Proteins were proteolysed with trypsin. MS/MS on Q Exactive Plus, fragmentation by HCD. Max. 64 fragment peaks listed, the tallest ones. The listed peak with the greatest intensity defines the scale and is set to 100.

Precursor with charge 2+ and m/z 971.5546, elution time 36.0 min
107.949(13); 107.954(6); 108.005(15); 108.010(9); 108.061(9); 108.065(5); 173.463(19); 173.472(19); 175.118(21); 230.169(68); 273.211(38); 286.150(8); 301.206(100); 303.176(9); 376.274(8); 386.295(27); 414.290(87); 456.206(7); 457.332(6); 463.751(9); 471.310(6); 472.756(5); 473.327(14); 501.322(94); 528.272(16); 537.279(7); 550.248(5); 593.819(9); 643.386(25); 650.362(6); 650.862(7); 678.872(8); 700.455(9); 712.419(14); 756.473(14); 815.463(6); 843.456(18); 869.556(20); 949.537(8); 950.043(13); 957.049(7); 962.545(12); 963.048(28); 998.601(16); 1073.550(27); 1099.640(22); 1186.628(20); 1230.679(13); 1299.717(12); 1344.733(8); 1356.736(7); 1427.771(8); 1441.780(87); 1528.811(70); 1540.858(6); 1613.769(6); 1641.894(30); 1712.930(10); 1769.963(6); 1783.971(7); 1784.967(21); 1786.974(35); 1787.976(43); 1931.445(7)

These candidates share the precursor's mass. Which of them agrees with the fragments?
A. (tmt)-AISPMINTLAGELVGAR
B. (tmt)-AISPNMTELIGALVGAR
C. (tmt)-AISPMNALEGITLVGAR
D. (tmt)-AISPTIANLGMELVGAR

Answer: B, (tmt)-AISPNMTELIGALVGAR. Matches among the b and y ions: 11 for A, 23 for B, 13 for C and 11 for D.

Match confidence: secure
Fragment ions: 175.118 is y1 | 230.169 is cleaved tag | 273.211 is a1 | 286.150 is y3-NH3 | 301.206 is b1 | 303.176 is y3 | 386.295 is a2 | 414.290 is b2 | 473.327 is a3 | 501.322 is b3 | 643.386 is y7 | 712.419 is b5 | 756.473 is y8 | 815.463 is a6 | 843.456 is b6 | 869.556 is y9 | 962.545 is prec-H2O++ | 998.601 is y10 | 1073.550 is b8 | 1099.640 is y11 | 1186.628 is b9 | 1230.679 is y12 | 1299.717 is b10 | 1344.733 is y13 | 1356.736 is b11 | 1427.771 is b12 | 1441.780 is y14 | 1528.811 is y15 | 1540.858 is b13 | 1641.894 is y16